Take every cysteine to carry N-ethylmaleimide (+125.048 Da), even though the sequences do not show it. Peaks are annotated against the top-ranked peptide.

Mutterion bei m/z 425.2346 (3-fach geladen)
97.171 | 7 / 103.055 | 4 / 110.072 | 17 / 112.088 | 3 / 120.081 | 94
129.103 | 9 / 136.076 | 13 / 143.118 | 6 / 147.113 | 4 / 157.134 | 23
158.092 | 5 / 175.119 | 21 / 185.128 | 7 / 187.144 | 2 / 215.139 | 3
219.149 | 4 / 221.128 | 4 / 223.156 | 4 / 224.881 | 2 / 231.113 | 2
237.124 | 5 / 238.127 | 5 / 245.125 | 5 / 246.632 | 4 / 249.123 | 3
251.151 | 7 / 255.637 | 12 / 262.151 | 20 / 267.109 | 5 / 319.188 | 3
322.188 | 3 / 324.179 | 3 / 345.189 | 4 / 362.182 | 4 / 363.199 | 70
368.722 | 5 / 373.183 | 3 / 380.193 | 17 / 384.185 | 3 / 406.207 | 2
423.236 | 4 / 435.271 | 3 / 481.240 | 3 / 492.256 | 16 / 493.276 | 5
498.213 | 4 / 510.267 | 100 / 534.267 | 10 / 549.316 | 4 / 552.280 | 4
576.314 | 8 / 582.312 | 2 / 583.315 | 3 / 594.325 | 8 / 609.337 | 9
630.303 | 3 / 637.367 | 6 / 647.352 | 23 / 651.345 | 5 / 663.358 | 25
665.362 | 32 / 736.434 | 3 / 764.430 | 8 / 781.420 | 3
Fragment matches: 175.119 y1, 262.151 y2, 363.199 y3, 510.267 y4, 255.637 y4++, 609.337 y5, 781.420 y7, 380.193 b3, 493.276 b4, 594.325 b5, 665.362 b6, 764.430 b7, 158.092 y1-NH3, 245.125 y2-NH3, 345.189 y3-H2O, 492.256 y4-H2O, 246.632 y4-H2O++, 362.182 b3-H2O, 576.314 b5-H2O, 647.352 b6-H2O, 324.179 b6-H2O++, 215.139 a2, 637.367 a6, 736.434 a7, 221.128 int(FT-CO), 223.156 int(HL-CO), 231.113 int(FT-H2O), 249.123 int(FT), 251.151 int(HL), 267.109 int(EH), 423.236 int(HLTA), 481.240 int(EHLT), 110.072 immonium H, 112.088 immonium R-NH3, 120.081 immonium F
Candidate: LEHLTAVFTSR (prob. 0.99)
Modified residues: none
Elemental formula: C57H92N16O17
Calculated mass: 1272.6826 Da
Precursor error: -0.5 ppm
Cleavages seen: 8 of 10
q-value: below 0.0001
From protein: Rabconnectin-3B, isoform A (Rbcn-3B, Q9W543)
Organism: Drosophila melanogaster
Neutral mass: 1272.682 Da

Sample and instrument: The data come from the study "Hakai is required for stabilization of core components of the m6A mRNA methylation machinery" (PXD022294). Sample: Drosophila melanogaster. Sample details: strain: S2R+; material: cells; genotype: control knockdown (lacZ dsRNA). Enzyme used for proteolysis: trypsin. The spectra come from Q Exactive Plus, and fragmentation was by HCD.